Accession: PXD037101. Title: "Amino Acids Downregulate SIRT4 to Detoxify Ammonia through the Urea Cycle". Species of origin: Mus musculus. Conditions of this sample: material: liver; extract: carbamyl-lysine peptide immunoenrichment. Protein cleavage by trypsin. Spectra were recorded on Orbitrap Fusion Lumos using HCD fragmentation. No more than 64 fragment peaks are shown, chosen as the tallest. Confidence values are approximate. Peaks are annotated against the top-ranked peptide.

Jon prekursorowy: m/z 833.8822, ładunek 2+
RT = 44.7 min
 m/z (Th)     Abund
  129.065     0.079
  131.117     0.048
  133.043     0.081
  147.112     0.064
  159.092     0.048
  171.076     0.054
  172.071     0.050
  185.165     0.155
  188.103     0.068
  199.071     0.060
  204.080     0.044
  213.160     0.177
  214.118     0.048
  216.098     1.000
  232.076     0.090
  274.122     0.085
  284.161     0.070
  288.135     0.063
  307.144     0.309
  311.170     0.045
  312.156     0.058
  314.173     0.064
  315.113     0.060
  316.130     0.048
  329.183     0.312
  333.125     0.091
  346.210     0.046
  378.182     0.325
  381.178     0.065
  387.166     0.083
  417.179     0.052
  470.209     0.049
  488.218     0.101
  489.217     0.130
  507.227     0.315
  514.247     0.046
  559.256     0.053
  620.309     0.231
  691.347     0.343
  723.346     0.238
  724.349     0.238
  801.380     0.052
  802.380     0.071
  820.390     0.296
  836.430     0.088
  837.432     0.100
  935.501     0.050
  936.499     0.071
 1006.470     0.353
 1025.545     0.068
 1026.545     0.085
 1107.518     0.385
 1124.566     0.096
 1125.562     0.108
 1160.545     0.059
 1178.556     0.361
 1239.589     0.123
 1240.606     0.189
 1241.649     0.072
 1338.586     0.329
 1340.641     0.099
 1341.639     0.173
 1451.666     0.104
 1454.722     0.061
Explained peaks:
  147.11 y1
  307.14 y2
  378.18 y3
  507.23 y4
  620.31 y5
  691.35 y6
  820.39 y7
  1006.47 y8
  1107.52 y9
  1178.56 y10
  1338.59 y11
  1451.67 y12
  216.10 b2
  329.18 b3
  489.22 b4
  1160.55 b10
  802.38 y7-H2O
  199.07 b2-NH3
  311.17 b3-H2O
  312.16 b3-NH3
  188.10 a2
  204.08 int. C(cam)A-CO
  232.08 int. C(cam)A
  274.12 int. LC(cam)
  288.14 int. TW
  314.17 int. EAL
  315.11 int. C(cam)AT-H2O
  316.13 int. WE
  333.13 int. C(cam)AT
  387.17 int. WEA
  417.18 int. TWE
  488.22 int. ATWE
  133.04 imm. C(cam)
  159.09 imm. W
Putative peptide: TNLC(cam)ATWEALEAC(cam)K
Confidence in the match: 0.99
Modifications: carbamidomethylation on C4 and carbamidomethylation on C13
Formula: C70H111N19O24S2
Calculated monoisotopic mass: 1665.7491 Da
Precursor mass error: +0.5 ppm
Matched intensity: 68%
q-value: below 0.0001
From protein: Aldo-keto reductase family 1 member D1 (Akr1d1, Q8VCX1)
Position in protein: 144-157
Neutral mass: 1665.750 Da
Order not shown by the fragments: T1-N2